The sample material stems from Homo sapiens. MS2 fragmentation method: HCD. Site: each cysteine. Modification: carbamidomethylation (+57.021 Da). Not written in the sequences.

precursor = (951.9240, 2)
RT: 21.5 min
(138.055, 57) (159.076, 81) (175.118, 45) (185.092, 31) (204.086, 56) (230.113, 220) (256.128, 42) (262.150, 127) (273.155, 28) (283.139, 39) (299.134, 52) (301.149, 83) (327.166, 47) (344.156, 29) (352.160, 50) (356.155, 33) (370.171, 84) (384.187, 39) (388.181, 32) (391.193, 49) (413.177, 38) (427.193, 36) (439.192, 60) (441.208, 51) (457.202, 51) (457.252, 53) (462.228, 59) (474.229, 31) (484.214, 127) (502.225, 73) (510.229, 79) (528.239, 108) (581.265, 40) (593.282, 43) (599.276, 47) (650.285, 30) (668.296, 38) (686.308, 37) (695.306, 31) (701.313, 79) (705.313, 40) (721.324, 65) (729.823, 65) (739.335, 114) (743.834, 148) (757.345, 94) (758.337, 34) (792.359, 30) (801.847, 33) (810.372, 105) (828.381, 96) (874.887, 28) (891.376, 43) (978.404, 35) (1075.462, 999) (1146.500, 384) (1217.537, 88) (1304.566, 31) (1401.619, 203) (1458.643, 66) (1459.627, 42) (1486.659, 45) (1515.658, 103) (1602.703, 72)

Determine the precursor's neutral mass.
It is 1901.833 Da, since (m/z − 1.00728) × 2 gives that value.

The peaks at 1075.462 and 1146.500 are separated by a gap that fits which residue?
The residue mass of alanine (A) is 71.037, which matches the gap of 71.038.

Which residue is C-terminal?
R = arginine.

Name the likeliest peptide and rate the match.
{"SAAASGGPSAAPSGENEAESR": "99%"}

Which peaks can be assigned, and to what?
y1: 175.12
y2: 262.15
y3: 391.19
y4: 462.23
y6: 705.31
y8: 891.38
y9: 978.40
y10: 1075.46
y11: 1146.50
y12: 1217.54
y13: 1304.57
y14: 1401.62
y14++: 701.31
y15: 1458.64
y15++: 729.82
y16: 1515.66
y16++: 758.34
y17: 1602.70
y17++: 801.85
b2: 159.08
b3: 230.11
b4: 301.15
b5: 388.18
b7: 502.23
b8: 599.28
b9: 686.31
b10: 757.35
b11: 828.38
b4-H2O: 283.14
b5-H2O: 370.17
b6-H2O: 427.19
b7-H2O: 484.21
b8-H2O: 581.27
b9-H2O: 668.30
b10-H2O: 739.34
b11-H2O: 810.37
a4: 273.16
a7: 474.23
int(PS): 185.09
int(PSA): 256.13
int(SGGP): 299.13
int(PSAA): 327.17

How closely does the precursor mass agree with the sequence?
With a calculated m/z of 951.9248, the error comes to -0.9 ppm.

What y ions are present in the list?
y1, y2, y3, y4, y6, y8, y9, y10, y11, y12, y13, y14, y15, y16 and y17.